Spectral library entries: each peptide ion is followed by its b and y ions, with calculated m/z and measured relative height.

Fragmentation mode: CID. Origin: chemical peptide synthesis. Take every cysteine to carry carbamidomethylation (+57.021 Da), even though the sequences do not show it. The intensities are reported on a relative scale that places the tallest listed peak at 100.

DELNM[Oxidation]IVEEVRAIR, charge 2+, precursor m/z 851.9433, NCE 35
794.430|100 (y13++)
729.909|44 (y12++)
743.452|36 (y6)
614.410|28 (y5)
1528.768|14 (b13)
359.240|7 (y3)
732.323|6 (b6)
971.563|6 (y8)
831.392|6 (b7)
542.827|6 (y9++)
708.345|5 (b12++)
616.345|4 (y10++)
673.366|4 (y11++)
872.495|4 (y7)
1344.646|4 (b11)
619.239|4 (b5)
1089.477|3 (b9)
960.434|3 (b8)
515.341|3 (y4)
486.285|3 (y8++)
1084.647|3 (y9)
358.161|3 (b3)
764.887|2 (b13++)
472.204|2 (b4)
1415.683|2 (b12)
1345.726|2 (y11)
288.203|2 (y2)
1188.545|1 (b10)
245.077|1 (b2)
1231.683|1 (y10)
1458.810|1 (y12)
1587.852|1 (y13)

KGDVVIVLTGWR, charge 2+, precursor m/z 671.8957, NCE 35
844.504|100 (y7)
731.420|69 (y6)
943.572|69 (y8)
1214.689|46 (y11)
632.352|42 (y5)
612.372|31 (b6)
519.267|30 (y4)
1042.641|26 (y9)
499.287|23 (b5)
418.220|20 (y3)
711.440|19 (b7)
824.524|16 (b8)
400.219|15 (b4)
301.151|14 (b3)
1157.668|12 (y10)
925.572|12 (b9)
1168.672|6 (b11)
361.198|4 (y2)
982.593|3 (b10)
607.848|3 (y11++)
472.290|2 (y8++)
356.224|1 (b7++)
579.338|1 (y10++)
422.756|1 (y7++)
366.214|1 (y6++)

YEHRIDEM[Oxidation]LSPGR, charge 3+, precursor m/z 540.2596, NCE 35
663.833|100 (y11++)
416.225|35 (y4)
329.193|26 (y3)
805.387|25 (y7)
529.309|24 (y5)
407.696|24 (b6++)
602.277|19 (b9++)
265.158|18 (y5++)
645.793|16 (b10++)
728.354|14 (y12++)
545.735|13 (b8++)
472.217|12 (b7++)
293.113|12 (b2)
595.303|11 (y10++)
814.384|7 (b6)
676.345|7 (y6)
517.253|7 (y9++)
586.273|5 (b4)
430.172|5 (b3)
338.676|4 (y6++)
460.711|4 (y8++)
175.119|3 (y1)
403.197|3 (y7++)
699.357|3 (b5)
722.830|3 (b12++)
943.427|3 (b7)
694.319|2 (b11++)
920.414|2 (y8)
1090.462|1 (b8)
232.140|1 (y2)
350.182|1 (b5++)
208.616|1 (y4++)
165.100|1 (y3++)
215.590|1 (b3++)
1033.498|1 (y9)
1203.546|1 (b9)
1290.578|1 (b10)

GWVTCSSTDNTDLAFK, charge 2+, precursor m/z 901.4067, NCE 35
1198.559|100 (y11)
730.322|91 (y13++)
1459.637|63 (y13)
1111.527|54 (y10)
1358.589|50 (y12)
779.856|41 (y14++)
1024.495|39 (y9)
879.367|38 (b8)
923.447|35 (y8)
872.896|31 (y15++)
808.420|27 (y7)
1508.632|22 (b14)
691.287|19 (b6)
604.255|18 (b5)
1437.595|18 (b13)
694.377|17 (y6)
365.218|17 (y3)
593.329|16 (y5)
1324.511|15 (b12)
778.319|15 (b7)
679.798|14 (y12++)
478.302|13 (y4)
1655.701|13 (b15)
444.224|12 (b4)
343.176|12 (b3)
294.181|10 (y2)
994.393|9 (b9)
1209.484|9 (b11)
1558.705|7 (y14)
1108.436|6 (b10)
462.227|2 (y8++)
556.267|2 (y10++)
1744.785|1 (y15)

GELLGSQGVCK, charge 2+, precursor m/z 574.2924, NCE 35
735.345|100 (y7)
300.155|31 (b3)
481.260|30 (y9++)
848.429|28 (y8)
413.239|21 (b4)
678.324|16 (y6)
463.233|15 (y4)
307.143|14 (y2)
841.441|11 (b9)
1001.472|8 (b10)
685.352|7 (b7)
591.292|6 (y5)
557.293|6 (b6)
470.261|6 (b5)
424.718|5 (y8++)
961.514|5 (y9)
368.176|4 (y7++)
187.071|4 (b2)
406.212|3 (y3)
742.373|2 (b8)
545.782|1 (y10++)
296.150|1 (y5++)
1090.556|1 (y10)

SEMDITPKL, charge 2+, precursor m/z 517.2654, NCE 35
817.449|100 (y7)
458.297|75 (y4)
357.250|66 (y3)
217.082|50 (b2)
451.718|49 (b8++)
576.233|38 (b5)
677.281|34 (b6)
686.408|33 (y6)
571.381|20 (y5)
463.149|17 (b4)
902.429|14 (b8)
409.228|13 (y7++)
473.749|9 (y8++)
348.122|8 (b3)
260.197|6 (y2)
774.334|5 (b7)
286.194|1 (y5++)

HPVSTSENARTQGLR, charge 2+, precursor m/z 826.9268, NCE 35
758.397|100 (y14++)
739.871|82 (b14++)
709.871|74 (y13++)
915.512|35 (y8)
660.337|27 (y12++)
1478.735|24 (b14)
738.342|20 (b7)
574.331|20 (y5)
1319.666|13 (y12)
1079.523|9 (b10)
473.283|8 (y4)
1418.735|7 (y13)
235.119|7 (b2)
1044.554|5 (y9)
458.260|5 (y8++)
1180.571|5 (b11)
288.203|4 (y2)
334.187|4 (b3)
1232.634|4 (y11)
421.219|3 (b4)
923.422|3 (b9)
609.299|3 (b6)
852.385|3 (b8)
683.329|3 (b13++)
1515.787|3 (y14)
1308.629|3 (b12)
1131.587|3 (y10)
522.267|2 (b5)
345.224|2 (y3)
616.821|2 (y11++)
1365.651|1 (b13)
540.265|1 (b10++)
401.238|1 (y7++)
590.789|1 (b11++)

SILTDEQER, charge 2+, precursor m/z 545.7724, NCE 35
890.421|100 (y7)
445.714|86 (y7++)
777.337|75 (y6)
676.290|33 (y5)
201.123|30 (b2)
314.207|20 (b3)
415.255|14 (b4)
561.263|12 (y4)
432.220|6 (y3)
530.282|6 (b5)
304.162|5 (y2)
916.426|4 (b8)
659.325|3 (b6)
787.383|3 (b7)
175.119|2 (y1)
502.256|1 (y8++)
389.172|1 (y6++)

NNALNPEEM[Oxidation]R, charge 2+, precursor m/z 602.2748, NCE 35
677.292|100 (y5)
791.335|92 (y6)
300.130|51 (b3)
904.419|41 (y7)
527.257|34 (b5)
413.214|28 (b4)
229.093|21 (b2)
975.456|19 (y8)
396.171|7 (y6++)
451.197|5 (y3)
322.154|4 (y2)
545.253|4 (y9++)
580.240|4 (y4)
488.232|2 (y8++)
753.353|2 (b7)
882.395|1 (b8)
1029.431|1 (b9)
452.713|1 (y7++)
624.310|1 (b6)
175.119|1 (y1)
339.150|1 (y5++)

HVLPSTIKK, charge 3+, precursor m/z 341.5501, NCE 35
350.219|100 (b3)
489.340|38 (y4)
388.292|35 (y3)
245.173|31 (y4++)
237.135|29 (b2)
576.372|17 (y5)
275.208|14 (y2)
147.113|12 (y1)
534.303|9 (b5)
224.139|9 (b4++)
438.769|9 (b8++)
443.292|8 (y8++)
673.424|8 (y6)
194.650|6 (y3++)
267.655|4 (b5++)
635.351|4 (b6)
447.271|2 (b4)
748.435|2 (b7)
138.108|2 (y2++)
288.689|1 (y5++)
318.179|1 (b6++)
374.721|1 (b7++)
337.216|1 (y6++)
119.071|1 (b2++)

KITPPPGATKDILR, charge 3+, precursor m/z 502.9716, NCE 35
582.840|100 (y11++)
633.364|95 (y12++)
689.906|83 (y13++)
534.314|24 (y10++)
401.287|10 (y3)
516.314|10 (y4)
485.788|8 (y9++)
343.234|7 (b3)
242.186|7 (b2)
553.814|6 (b11++)
1067.621|6 (y10)
970.568|4 (y9)
644.409|4 (y5)
762.451|4 (b8)
666.898|3 (b13++)
745.457|3 (y6)
440.287|3 (b4)
373.232|2 (y6++)
863.499|2 (b9)
322.708|2 (y5++)
1164.674|2 (y11)
175.119|2 (y1)
873.515|1 (y8)
432.253|1 (b9++)
691.414|1 (b7)
381.729|1 (b8++)
288.203|1 (y2)
610.356|1 (b12++)
537.340|1 (b5)
346.211|1 (b7++)
437.261|1 (y8++)
816.494|1 (y7)
991.594|1 (b10)
201.147|1 (y3++)
172.121|1 (b3++)
144.605|1 (y2++)

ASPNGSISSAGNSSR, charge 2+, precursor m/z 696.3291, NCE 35
617.295|100 (y13++)
678.317|32 (y7)
765.349|22 (y8)
591.284|10 (y6)
520.247|7 (y5)
627.310|7 (b7)
878.433|5 (y9)
514.226|4 (b6)
929.432|3 (b11)
801.374|3 (b9)
1136.529|3 (y12)
1022.486|2 (y11)
660.811|2 (y14++)
439.720|2 (y9++)
370.172|2 (b4)
349.183|2 (y3)
483.236|2 (y10++)
965.465|1 (y10)
262.151|1 (y2)
463.226|1 (y4)
1130.507|1 (b13)
714.342|1 (b8)
427.194|1 (b5)
1043.475|1 (b12)
1233.582|1 (y13)
872.411|1 (b10)
568.768|1 (y12++)